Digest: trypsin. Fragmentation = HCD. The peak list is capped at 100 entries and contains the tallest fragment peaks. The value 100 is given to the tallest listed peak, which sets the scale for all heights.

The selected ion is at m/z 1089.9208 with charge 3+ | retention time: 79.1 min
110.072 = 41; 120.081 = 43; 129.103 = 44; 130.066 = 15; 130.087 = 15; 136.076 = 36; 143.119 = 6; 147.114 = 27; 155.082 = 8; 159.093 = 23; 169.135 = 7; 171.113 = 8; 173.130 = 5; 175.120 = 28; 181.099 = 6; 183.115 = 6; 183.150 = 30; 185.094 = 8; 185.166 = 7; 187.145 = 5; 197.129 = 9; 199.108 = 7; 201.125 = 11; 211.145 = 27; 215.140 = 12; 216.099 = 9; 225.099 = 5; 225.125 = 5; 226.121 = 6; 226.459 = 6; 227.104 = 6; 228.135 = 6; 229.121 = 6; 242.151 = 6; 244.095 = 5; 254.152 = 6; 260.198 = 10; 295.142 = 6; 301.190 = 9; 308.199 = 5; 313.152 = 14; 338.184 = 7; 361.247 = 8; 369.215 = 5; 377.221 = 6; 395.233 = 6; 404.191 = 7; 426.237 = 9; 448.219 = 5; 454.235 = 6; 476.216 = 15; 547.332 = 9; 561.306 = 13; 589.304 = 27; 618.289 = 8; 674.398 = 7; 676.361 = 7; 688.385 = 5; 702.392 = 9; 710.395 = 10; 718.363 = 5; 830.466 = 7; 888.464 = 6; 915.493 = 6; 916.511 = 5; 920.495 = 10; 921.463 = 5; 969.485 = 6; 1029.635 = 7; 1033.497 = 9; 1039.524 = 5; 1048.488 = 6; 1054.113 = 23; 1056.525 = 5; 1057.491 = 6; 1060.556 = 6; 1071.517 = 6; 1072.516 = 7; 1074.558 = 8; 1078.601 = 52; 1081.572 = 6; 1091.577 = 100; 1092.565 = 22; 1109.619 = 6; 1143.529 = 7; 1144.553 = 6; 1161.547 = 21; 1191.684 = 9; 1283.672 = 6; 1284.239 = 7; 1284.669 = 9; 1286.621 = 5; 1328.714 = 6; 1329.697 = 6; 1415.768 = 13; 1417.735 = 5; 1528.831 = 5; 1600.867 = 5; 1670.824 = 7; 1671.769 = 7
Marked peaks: 147.11 y1, 260.20 y2, 361.25 y3, 547.33 y4, 710.40 y5, 1078.60 y9, 1191.68 y10, 1328.71 y11, 1415.77 y12, 1528.83 y13, 1054.11 y19^2, 1283.67 y23^2, 211.15 b2, 426.24 b4, 589.30 b5, 702.39 b6, 1033.50 b9, 1161.55 b10, 129.10 y1-H2O, 130.09 y1-NH3, 1109.62 y20-NH3^2, 1143.53 b10-H2O, 183.15 a2, 561.31 a5, 295.14 PSQ-H2O internal, 308.20 PPL internal, 313.15 PSQ internal, 338.18 ISH internal, 369.22 PTAV internal, 395.23 PPLS internal, 476.22 PSQY internal, 718.36 PTAVYW internal, 110.07 immonium H, 136.08 immonium Y, 159.09 immonium W
Shortlist:
#1 LPSQYISEDQPPLSIAISHIPTAVYWTIK, probability 55%
#2 LPSQYISEDQPPLSVAITHIPTAVYWTIK, probability 35%
More than one peptide fits the precursor and some of the fragments.
Observed mass: 3266.741 Da